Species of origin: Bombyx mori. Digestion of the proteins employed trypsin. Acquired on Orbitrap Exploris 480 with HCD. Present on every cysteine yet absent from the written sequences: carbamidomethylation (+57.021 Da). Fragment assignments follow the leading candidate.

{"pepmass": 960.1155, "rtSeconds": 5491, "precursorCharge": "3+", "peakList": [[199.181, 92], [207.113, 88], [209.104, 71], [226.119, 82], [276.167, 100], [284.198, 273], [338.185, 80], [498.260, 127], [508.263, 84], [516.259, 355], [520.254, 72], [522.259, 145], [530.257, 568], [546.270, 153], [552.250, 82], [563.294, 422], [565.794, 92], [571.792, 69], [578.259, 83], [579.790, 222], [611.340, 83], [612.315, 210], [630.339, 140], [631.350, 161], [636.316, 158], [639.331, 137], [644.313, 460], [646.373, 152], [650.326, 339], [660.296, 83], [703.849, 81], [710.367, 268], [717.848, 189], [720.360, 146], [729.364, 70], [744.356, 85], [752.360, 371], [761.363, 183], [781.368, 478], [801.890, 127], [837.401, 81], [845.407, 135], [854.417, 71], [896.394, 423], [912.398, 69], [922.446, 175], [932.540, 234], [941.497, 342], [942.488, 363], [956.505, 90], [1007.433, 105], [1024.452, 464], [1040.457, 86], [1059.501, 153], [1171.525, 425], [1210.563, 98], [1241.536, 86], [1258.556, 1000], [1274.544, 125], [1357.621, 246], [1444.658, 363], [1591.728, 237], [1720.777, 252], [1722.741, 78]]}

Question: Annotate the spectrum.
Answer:
338.185,y2 +YR
563.294,y4 +PQ
650.326,y5 +S
781.368,y6 +M
896.394,y7 +D
1024.452,y8 +Q
1171.525,y9 +F
1258.556,y10 +S
1357.621,y11 +V
1444.658,y12 +S
1591.728,y13 +F
1720.777,y14 +E
284.198,b3 +AIV
639.331,b6 +M[Oxidation]AH
710.367,b7 +A
922.446,b9 +PD
1059.501,b10 +H
530.257,b10^2
579.790,b11^2 +V
644.313,b12^2 +E
717.848,b13^2 +F
761.363,b14^2 +S
854.417,b16^2 +VS
546.270,y4-NH3
1007.433,y8-NH3
1241.536,y10-NH3
646.373,b7-CH4SO
752.360,b14-H2O^2
801.890,b15-H2O^2
845.407,b16-H2O^2
209.104,int AH
226.119,int PQ
578.259,int PDHVE

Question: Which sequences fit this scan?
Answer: AIVM[Oxidation]AHAPDHVEFSVSFQDMSPQYR (confidence 99%)

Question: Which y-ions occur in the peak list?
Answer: y2, y4, y5, y6, y7, y8, y9, y10, y11, y12, y13 and y14.